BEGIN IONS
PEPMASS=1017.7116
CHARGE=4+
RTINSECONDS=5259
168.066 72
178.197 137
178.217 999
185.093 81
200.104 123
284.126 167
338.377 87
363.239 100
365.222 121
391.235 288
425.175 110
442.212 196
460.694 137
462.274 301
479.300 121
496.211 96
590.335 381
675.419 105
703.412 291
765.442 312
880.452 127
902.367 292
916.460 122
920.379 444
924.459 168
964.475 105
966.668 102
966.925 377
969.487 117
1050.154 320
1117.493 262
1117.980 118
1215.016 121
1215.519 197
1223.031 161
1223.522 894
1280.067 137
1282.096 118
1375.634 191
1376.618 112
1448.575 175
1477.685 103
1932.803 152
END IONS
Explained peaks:
- 765.442: y7
- 880.452: y8 +N(deam)
- 1375.634: y12
- 1932.803: y17
- 966.925: y17²⁺
- 1117.493: y20²⁺ +AET
- 1223.522: y22²⁺ +PD
- 1280.067: y23²⁺ +L
- 1477.685: y27²⁺
- 1050.154: y29³⁺ +PP
- 920.379: b10
- 1215.016: y22-NH3²⁺
- 902.367: b10-H2O
- 185.093: int PS
- 200.104: int AQ
- 284.126: int PDA
- 365.222: int PPVA
- 391.235: int PPPV
- 462.274: int PPPVA
- 590.335: int PPPVAQ
- 1215.519: y22-NH3²⁺ isotope
Candidates:
1. C(cam)SGTEGSVAAPPPVAQLPDAETPSEEDC(cam)MFGN(deam)GKGYRGK	0.55

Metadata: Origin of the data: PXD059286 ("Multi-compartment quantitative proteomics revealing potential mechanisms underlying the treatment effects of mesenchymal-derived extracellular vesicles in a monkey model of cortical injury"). Organism of origin: Macaca mulatta. High Select depletion of abundant plasma proteins, detergent-cocktail extraction, precipitation and on-pellet trypsin digestion (SEPOD); nano-LC on 65 cm CSH C18 column, 180 min gradient, Orbitrap Fusion Lumos DDA, 240k MS1, HCD MS2 in Orbitrap. Recorded for this sample: material: depleted plasma; health: cortical injury of primary motor cortex; time: 14 days after injury (before second infusion). Enzymatic digestion was performed using trypsin. Mass spectrometer Orbitrap Fusion Lumos, fragmentation HCD.